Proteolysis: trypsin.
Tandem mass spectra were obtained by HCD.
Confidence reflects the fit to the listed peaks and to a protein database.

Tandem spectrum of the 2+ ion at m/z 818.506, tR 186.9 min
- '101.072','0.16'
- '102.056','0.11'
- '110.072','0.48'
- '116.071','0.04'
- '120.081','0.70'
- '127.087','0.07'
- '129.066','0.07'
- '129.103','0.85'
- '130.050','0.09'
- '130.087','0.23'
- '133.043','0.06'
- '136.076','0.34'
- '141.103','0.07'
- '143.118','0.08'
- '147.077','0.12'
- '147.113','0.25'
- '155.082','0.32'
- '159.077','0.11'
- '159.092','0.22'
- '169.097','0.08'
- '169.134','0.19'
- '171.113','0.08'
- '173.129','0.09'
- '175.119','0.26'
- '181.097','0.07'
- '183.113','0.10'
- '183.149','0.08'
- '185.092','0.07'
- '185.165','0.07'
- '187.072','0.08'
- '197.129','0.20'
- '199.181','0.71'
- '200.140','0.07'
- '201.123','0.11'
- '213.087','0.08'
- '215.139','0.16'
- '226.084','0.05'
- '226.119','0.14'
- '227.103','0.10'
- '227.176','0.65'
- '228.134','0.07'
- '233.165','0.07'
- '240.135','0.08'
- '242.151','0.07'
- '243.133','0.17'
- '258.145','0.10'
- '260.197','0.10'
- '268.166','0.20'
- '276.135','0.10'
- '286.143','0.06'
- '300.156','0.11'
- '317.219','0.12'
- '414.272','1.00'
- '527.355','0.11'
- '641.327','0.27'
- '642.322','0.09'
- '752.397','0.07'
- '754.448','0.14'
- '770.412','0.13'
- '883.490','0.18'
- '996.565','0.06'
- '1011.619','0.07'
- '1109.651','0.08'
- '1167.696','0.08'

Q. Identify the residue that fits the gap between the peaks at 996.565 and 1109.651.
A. The separation is 113.086, consistent with leucine or isoleucine (L/I) at residue mass 113.084.

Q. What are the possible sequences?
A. LLLEGVENKLIPGLK
P(correct): 99%

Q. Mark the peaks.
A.
ion	m/z
y1	147.11
y2	260.20
y3	317.22
y4	414.27
y5	527.36
y9	1011.62
b2	227.18
b9	996.57
b10	1109.65
y1-H2O	129.10
y1-NH3	130.09
a2	199.18
int(IPG)	268.17
int(LEG)	300.16
E immonium	102.06